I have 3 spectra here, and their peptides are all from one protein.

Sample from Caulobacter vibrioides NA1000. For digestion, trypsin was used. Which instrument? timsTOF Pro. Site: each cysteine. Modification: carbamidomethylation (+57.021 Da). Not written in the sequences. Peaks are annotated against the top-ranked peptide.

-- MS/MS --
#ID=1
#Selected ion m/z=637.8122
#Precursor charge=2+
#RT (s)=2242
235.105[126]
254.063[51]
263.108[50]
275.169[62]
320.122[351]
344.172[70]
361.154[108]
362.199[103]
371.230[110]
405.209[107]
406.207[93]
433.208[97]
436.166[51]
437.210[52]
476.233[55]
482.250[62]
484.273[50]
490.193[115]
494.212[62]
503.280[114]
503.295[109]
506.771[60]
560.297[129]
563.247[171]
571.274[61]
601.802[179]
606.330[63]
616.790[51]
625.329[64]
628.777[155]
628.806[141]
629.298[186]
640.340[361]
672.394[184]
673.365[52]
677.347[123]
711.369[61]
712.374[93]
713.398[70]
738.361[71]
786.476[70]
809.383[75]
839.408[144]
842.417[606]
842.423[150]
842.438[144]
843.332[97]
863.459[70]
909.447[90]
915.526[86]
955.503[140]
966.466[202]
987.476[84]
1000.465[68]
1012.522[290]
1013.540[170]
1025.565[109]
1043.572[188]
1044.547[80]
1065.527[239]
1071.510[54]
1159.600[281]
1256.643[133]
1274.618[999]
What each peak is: 235.105 [a2], 263.108 [b2], 275.169 [y3], 320.122 [b3], 433.208 [b4], 503.280 [y5], 506.771 [y10++], 628.806 [prec-H2O++], 629.298 [prec-NH3++], 640.340 [y6], 711.369 [y7], 842.417 [y8], 955.503 [y9], 1000.465 [b9], 1012.522 [y10], 1071.510 [b10], 1159.600 [y11], 1274.618 [prec]
Candidate peptides:
1. N(+0.98)FGIMAHIDAGK 98%

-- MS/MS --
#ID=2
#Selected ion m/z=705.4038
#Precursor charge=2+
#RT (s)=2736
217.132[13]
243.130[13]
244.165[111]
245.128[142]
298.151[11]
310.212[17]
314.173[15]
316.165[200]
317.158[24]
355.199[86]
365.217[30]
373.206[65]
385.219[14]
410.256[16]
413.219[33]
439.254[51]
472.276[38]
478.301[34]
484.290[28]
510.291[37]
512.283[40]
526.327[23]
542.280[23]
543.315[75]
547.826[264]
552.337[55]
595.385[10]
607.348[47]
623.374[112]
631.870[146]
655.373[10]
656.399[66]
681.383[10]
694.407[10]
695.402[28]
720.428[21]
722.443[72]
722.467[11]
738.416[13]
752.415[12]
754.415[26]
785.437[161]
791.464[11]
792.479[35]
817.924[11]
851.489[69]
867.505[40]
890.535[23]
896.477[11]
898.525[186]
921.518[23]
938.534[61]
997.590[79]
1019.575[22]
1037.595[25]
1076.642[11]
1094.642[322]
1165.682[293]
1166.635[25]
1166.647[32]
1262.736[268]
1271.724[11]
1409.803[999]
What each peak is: 217.132 [a2], 244.165 [y2], 245.128 [b2], 298.151 [b3-H2O], 310.212 [internal-PVI], 314.173 [internal-EIA], 316.165 [b3], 355.199 [y3-H2O], 365.217 [internal-PAPV], 373.206 [y3], 413.219 [b4], 439.254 [internal-PVIE], 472.276 [y4], 478.301 [internal-PAPVI], 484.290 [a5], 512.283 [b5], 543.315 [y5], 547.826 [y10++], 552.337 [internal-PVIEI], 607.348 [internal-PAPVIE], 623.374 [internal-PVIEIA], 631.870 [y12++], 656.399 [y6], 754.415 [b7], 785.437 [y7], 867.505 [b8], 898.525 [y8], 938.534 [b9], 997.590 [y9], 1037.595 [b10], 1076.642 [y10-H2O], 1094.642 [y10], 1165.682 [y11], 1166.647 [b11], 1262.736 [y12], 1409.803 [prec]
Candidate peptides:
1. FPAPVIEIAVEPK 99%

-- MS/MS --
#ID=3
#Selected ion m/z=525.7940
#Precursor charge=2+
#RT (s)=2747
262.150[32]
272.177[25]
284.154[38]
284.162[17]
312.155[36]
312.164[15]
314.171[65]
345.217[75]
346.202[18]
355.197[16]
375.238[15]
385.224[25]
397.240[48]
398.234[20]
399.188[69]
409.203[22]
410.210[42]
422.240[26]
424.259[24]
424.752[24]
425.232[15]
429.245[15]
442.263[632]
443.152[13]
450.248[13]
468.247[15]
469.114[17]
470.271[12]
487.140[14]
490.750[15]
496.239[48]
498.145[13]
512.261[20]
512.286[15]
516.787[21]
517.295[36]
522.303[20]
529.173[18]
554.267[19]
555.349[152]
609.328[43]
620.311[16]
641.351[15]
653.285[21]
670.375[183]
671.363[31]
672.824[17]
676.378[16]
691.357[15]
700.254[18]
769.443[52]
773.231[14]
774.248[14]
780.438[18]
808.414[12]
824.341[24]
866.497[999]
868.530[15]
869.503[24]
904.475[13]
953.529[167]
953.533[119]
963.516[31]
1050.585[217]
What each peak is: 284.162 [internal-SPV], 312.155 [internal-PVD], 385.224 [y7++], 399.188 [internal-SPVD], 424.259 [y4-H2O], 442.263 [y4], 468.247 [a5], 496.239 [b5], 516.787 [prec-H2O++], 555.349 [y5], 609.328 [b6], 670.375 [y6], 769.443 [y7], 866.497 [y8], 904.475 [b9], 953.529 [y9], 1050.585 [prec]
Candidate peptides:
1. PSPVDIPPTK 99%

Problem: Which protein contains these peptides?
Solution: Elongation factor G (fusA, B8H414).

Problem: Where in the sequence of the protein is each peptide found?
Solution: NFGIMAHIDAGK (12-23), PSPVDIPPTK (280-289), FPAPVIEIAVEPK (404-416).

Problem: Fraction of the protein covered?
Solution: 5% of the sequence (35 out of 692 residues).